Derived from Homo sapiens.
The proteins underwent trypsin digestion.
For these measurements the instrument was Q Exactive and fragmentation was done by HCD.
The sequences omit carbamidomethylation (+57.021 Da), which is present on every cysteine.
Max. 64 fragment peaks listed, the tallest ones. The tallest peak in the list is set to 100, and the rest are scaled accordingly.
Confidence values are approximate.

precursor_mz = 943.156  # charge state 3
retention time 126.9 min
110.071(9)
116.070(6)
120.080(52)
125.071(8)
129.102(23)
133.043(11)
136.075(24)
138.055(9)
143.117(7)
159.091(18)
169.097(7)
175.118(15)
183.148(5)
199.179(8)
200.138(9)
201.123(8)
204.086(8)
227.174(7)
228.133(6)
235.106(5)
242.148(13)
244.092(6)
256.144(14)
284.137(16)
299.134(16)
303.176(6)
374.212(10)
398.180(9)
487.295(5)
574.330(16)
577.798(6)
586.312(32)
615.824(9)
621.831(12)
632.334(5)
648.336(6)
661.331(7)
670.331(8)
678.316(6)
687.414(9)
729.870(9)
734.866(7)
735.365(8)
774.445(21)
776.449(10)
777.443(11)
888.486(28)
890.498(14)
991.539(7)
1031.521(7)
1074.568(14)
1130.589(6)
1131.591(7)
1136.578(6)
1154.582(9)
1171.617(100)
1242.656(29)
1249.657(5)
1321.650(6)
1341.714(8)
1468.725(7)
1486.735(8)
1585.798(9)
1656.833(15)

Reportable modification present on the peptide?
Modifications to report: none.

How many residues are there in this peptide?
A total of 25 residues.

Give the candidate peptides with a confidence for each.
LQDGLLHITTCSFVAPWNSLSLAQR
Assignment confidence: 99%
Not ruled out: none close

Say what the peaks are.
175.118 y1, 303.176 y2, 374.212 y3, 487.295 y4, 574.330 y5, 687.414 y6, 774.445 y7, 888.486 y8, 1074.568 y9, 1171.617 y10, 586.312 y10++, 1242.656 y11, 621.831 y11++, 1341.714 y12, 242.148 b2, 890.498 b8, 991.539 b9, 670.331 b12++, 1486.735 b13, 1585.798 b14, 1656.833 b15, 1154.582 y10-NH3, 577.798 y10-NH3++, 1321.650 b12-H2O, 661.331 b12-H2O++, 1468.725 b13-H2O, 734.866 b13-H2O++, 735.365 b13-NH3++, 169.097 int AP, 199.179 int LL-CO, 201.123 int SL, 227.174 int LL, 235.106 int SF, 244.092 int QD, 256.144 int PW-CO, 284.137 int PW, 398.180 int PWN, 110.071 immonium H, 120.080 immonium F, 133.043 immonium C(cam), 159.091 immonium W

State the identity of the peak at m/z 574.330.
That's y5 at m/z 574.330, in other words the last 5 residues (SLAQR), charge 1+.

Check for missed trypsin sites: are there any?
Missed cleavages: none.

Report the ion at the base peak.
m/z 1171.617 is identified as y10, representing the last 10 residues (PWNSLSLAQR), charge 1+.

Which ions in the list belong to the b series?
b2, b8, b9, b12, b13, b14 and b15.